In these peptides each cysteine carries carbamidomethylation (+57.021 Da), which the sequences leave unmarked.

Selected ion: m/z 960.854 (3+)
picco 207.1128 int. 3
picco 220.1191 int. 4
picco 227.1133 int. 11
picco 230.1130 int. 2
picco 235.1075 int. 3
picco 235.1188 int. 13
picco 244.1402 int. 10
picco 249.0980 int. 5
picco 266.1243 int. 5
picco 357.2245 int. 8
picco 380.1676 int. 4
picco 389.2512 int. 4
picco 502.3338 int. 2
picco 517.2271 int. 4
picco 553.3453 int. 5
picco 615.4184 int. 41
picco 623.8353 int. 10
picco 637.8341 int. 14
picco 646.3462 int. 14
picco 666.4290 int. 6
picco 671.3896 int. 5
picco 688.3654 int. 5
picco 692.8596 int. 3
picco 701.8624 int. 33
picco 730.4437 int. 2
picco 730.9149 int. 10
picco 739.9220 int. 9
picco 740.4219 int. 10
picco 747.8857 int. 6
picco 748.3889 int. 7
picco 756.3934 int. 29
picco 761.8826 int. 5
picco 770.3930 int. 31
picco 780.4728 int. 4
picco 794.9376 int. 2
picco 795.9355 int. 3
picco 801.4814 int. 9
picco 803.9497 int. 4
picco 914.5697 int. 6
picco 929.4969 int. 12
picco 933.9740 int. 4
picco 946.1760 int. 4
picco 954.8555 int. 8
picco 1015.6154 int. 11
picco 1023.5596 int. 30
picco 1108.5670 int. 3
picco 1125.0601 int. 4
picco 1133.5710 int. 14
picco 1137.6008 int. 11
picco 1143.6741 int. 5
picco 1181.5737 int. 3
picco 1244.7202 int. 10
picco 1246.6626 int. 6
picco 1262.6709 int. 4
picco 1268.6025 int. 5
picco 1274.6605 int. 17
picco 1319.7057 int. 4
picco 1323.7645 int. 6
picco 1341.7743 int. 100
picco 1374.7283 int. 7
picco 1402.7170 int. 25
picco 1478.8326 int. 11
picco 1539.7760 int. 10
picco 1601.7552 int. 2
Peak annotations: 389.2512 is y3 +TIR, 502.3338 is y4 +L, 615.4184 is y5 +L, 730.4437 is y6 +D, 801.4814 is y7 +A, 914.5697 is y8 +L, 1015.6154 is y9 +T, 1143.6741 is y10 +Q, 1244.7202 is y11 +T, 1341.7743 is y12 +P, 671.3896 is y12(2+), 1478.8326 is y13 +H, 739.9220 is y13(2+), 803.9497 is y14(2+) +Q, 929.4969 is y17(2+) +GGH, 1262.6709 is y24(2+), 244.1402 is b2 +SR, 357.2245 is b3 +I, 553.3453 is b5 +PV, 666.4290 is b6 +I, 780.4728 is b7 +N, 1023.5596 is b10 +AGD, 1137.6008 is b12 +GG, 1274.6605 is b13 +H, 637.8341 is b13(2+), 1402.7170 is b14 +Q, 701.8624 is b14(2+), 1539.7760 is b15 +H, 770.3930 is b15(2+), 1133.5710 is b22(2+), 1246.6626 is b24(2+) +LL, 1323.7645 is y12-H2O, 730.9149 is y13-H2O(2+), 794.9376 is y14-H2O(2+), 227.1133 is b2-NH3, 692.8596 is b14-H2O(2+), 761.8826 is b15-NH3(2+), 1125.0601 is b22-NH3(2+), 1374.7283 is a14, 954.8555 is parent-H2O(3+), 230.1130 is int(TQ), 235.1188 is int(HP), 266.1243 is int(HQ), 380.1676 is int(GGHQ), 740.4219 is y13(2+)+i
Peptide call: SRIPVINAGDGGHQHPTQTLADLLTIR (0.99)
Modified residues: none
From protein: Aspartate carbamoyltransferase (pyrB, A0AAQ2UB41)
Organism: Roseburia intestinalis
Neutral mass: 2879.540 Da
Residues whose order the peaks leave open: S1-R2, P4-V5, A8-D10, T25-R27

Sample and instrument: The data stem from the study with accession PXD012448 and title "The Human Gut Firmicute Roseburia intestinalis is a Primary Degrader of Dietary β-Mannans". Material from Roseburia intestinalis L1-82 was analysed. Sample conditions: strain: L1-82; genome: PRJNA30005; medium: YCFA with 0.5% acetylated galactoglucomannan; time: mid-exponential phase. The proteins were cleaved with trypsin. Instrument = Q Exactive; fragmentation = HCD.